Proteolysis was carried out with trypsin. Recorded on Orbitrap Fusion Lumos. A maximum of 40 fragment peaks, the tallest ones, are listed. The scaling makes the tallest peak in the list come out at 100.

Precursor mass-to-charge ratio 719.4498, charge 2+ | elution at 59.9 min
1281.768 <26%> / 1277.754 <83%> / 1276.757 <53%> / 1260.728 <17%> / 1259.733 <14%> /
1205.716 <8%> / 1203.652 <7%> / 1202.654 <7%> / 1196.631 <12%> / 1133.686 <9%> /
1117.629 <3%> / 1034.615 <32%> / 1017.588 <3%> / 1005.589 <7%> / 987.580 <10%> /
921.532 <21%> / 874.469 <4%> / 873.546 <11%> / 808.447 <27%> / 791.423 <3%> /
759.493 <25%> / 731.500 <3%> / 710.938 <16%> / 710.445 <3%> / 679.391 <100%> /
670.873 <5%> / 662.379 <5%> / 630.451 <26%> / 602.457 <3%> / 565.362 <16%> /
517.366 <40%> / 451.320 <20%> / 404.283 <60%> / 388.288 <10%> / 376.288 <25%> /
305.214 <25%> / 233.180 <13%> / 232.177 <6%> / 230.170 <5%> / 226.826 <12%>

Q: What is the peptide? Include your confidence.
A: [+304.2071]-VLLENNK[+304.2071]
Match probability: 99%

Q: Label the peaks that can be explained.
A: 451.320 (y1) | 565.362 (y2) | 808.447 (y4) | 921.532 (y5) | 1034.615 (y6) | 404.283 (b1) | 517.366 (b2) | 630.451 (b3) | 759.493 (b4) | 987.580 (b6) | 662.379 (y3-NH3) | 791.423 (y4-NH3) | 1017.588 (y6-NH3) | 376.288 (a1) | 602.457 (a3) | 731.500 (a4) | 710.445 (precursor-H2O^2) | 710.938 (precursor-NH3^2) | 305.214 (whole tag)

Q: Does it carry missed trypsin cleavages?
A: None were missed.

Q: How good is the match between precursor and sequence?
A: Theory gives m/z 719.4497; the error is then +0.2 ppm.

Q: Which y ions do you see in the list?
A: y1, y2, y4, y5 and y6.